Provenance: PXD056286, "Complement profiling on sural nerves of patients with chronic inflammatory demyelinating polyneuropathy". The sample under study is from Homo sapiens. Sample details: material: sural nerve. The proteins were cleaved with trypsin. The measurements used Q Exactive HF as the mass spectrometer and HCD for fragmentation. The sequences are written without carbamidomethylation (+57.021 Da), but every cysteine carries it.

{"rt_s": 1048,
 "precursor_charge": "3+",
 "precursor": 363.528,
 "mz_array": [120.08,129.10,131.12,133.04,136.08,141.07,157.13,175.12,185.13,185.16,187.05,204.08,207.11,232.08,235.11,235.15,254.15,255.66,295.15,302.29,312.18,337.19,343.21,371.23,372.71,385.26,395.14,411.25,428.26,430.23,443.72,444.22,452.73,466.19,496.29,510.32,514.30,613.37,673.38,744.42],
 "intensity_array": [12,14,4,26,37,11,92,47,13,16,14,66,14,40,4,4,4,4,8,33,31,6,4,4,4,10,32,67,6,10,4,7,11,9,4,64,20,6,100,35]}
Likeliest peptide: ALCAYVVHR (99%)
Modified residues: only the fixed ones; Chemical formula: C48H77N15O12S; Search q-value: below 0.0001; Protein: EMILIN-3 (EMILIN3, Q9NT22); Protein positions: 57-65; Protein's organism: Homo sapiens
Peak identities: Imm-C(cam) 133.04; Imm-Y 136.08; a2 157.13; y1 175.12; b2 185.13; int. CA-CO 204.08; int. AY-CO 207.11; int. CA 232.08; int. AY 235.11; y4^2 255.66; y2-NH3 295.15; y2 312.18; y5^2 337.19; y6^2 372.71; int. CAY 395.14; y3 411.25; y7-NH3^2 444.22; y7^2 452.73; y4 510.32; y5 673.38; y6 744.42